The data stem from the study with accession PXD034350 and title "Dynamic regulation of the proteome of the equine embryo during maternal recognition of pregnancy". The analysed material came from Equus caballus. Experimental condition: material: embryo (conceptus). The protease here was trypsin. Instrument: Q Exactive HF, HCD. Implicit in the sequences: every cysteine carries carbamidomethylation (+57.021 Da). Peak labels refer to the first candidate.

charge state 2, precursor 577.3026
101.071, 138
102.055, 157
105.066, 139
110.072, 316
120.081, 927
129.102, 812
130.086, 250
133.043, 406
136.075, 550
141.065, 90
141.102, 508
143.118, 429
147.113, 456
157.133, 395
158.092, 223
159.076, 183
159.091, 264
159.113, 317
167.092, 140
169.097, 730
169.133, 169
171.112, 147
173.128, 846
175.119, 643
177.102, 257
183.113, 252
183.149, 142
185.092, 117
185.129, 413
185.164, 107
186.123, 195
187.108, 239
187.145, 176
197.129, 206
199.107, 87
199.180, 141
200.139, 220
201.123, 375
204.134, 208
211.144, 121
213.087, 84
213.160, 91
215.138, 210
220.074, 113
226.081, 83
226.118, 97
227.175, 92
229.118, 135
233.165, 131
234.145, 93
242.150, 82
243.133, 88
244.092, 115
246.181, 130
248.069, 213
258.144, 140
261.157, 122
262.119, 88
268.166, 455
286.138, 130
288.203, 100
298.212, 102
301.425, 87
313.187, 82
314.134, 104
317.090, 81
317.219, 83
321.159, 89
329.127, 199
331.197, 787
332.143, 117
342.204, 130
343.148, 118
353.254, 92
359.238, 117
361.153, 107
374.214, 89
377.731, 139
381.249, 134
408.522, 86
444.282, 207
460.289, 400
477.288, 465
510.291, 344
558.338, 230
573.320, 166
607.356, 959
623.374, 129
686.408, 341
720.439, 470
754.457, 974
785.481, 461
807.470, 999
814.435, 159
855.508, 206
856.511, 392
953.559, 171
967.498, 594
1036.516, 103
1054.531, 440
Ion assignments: 807.47 is y7+, 607.36 is y5+, 120.08 is immonium F, 169.10 is b2-H2O+, 175.12 is y1+, 967.50 is y8+, 720.44 is y6+, 1054.53 is y9+, 133.04 is immonium C(cam), 460.29 is y4+, 159.11 is a2+, 187.11 is b2+, 158.09 is y1-NH3+, 329.13 is b3-H2O+, 359.24 is y3+, 361.15 is CSL internal, 1036.52 is y9-H2O+, 288.20 is y2+
Peptide: VSCSLFTALR - 99%
Modifications: only the fixed ones
Calculated monoisotopic mass: 1152.5961 Da
Precursor error: -4.7 ppm
Explained intensity: 30%
Cleavages seen: 9 of 9
Protein's organism: Equus caballus
Observed mass: 1152.591 Da
Residues whose order the peaks leave open: none